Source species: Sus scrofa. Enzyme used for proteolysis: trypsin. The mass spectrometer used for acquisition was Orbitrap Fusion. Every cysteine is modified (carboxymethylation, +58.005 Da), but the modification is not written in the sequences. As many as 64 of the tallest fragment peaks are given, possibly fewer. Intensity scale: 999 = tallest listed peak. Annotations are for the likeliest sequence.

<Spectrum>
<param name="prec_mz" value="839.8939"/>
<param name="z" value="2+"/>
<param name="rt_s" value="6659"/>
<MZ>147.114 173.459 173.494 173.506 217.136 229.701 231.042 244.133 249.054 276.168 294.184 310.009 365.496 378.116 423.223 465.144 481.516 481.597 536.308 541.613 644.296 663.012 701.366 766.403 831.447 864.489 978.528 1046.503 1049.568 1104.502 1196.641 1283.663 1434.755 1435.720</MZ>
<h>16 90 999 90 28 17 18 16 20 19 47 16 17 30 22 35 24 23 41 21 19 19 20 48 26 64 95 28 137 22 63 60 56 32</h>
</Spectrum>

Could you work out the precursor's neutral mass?
1677.773 Da; that is (m/z − 1.00728) times 2.

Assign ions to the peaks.
147.114: y1, 294.184: y2, 423.223: y3, 536.308: y4, 864.489: y8, 978.528: y9, 1049.568: y10, 1196.641: y11, 1283.663: y12, 249.054: b2, 231.042: b2-H2O, 378.116: b3-H2O, 465.144: b4-H2O

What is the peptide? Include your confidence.
CSFSFANGTAVLEFK
Posterior probability: 99%